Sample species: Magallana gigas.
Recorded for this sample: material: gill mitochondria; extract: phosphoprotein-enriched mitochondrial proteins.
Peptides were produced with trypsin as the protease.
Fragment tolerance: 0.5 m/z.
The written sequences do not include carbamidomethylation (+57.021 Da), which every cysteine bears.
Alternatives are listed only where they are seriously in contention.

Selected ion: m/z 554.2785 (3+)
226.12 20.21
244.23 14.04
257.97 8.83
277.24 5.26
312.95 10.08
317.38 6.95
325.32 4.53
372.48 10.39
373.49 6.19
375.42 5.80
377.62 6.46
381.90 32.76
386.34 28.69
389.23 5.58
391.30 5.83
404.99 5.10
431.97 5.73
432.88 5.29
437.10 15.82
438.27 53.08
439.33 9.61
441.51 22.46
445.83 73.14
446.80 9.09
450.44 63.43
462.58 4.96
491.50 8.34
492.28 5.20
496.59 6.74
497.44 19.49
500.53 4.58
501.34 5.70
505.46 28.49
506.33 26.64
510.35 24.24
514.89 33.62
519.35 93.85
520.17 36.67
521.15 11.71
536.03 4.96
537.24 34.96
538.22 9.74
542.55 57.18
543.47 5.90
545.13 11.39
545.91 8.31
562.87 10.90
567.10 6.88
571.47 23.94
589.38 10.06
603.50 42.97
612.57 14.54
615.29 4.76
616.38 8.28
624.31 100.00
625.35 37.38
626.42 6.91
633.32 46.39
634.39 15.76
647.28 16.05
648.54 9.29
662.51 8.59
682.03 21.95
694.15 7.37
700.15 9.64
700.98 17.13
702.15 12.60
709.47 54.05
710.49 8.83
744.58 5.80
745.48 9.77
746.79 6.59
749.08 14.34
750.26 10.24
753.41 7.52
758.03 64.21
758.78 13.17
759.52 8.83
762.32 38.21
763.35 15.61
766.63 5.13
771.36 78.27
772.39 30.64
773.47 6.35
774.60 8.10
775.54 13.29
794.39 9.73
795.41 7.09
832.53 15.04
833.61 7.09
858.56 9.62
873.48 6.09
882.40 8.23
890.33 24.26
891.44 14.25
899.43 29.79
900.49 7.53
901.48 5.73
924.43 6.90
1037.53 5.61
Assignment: DKFEIEQFSVYQK [99%]
Mods: none | Formula: C77H113N17O24 | Calculated monoisotopic mass: 1659.8144 Da | Cleavages seen: 10 of 12 | Residues the ladder does not order: D1-K2, Y11-Q12
Explained peaks: 226.12 is b2-H2O | 244.23 is b2 | 381.90 is b6(2+) | 386.34 is y6(2+) | 391.30 is b3 | 438.27 is y3 | 439.33 is y3 isotope | 445.83 is b7(2+) | 450.44 is y7(2+) | 514.89 is y8(2+) | 519.35 is b8(2+) | 537.24 is y4 | 538.22 is y4 isotope | 571.47 is y9(2+) | 603.50 is b10-H2O(2+) | 612.57 is b10(2+) | 615.29 is b5-H2O | 624.31 is y5 | 625.35 is y5 isotope | 633.32 is b5 | 634.39 is b5 isotope | 709.47 is y11(2+) | 758.03 is b12(2+) | 762.32 is b6 | 763.35 is b6 isotope | 771.36 is y6 | 772.39 is y6 isotope | 882.40 is y7-NH3 | 890.33 is b7 | 891.44 is b7 isotope | 899.43 is y7 | 900.49 is y7 isotope | 1037.53 is b8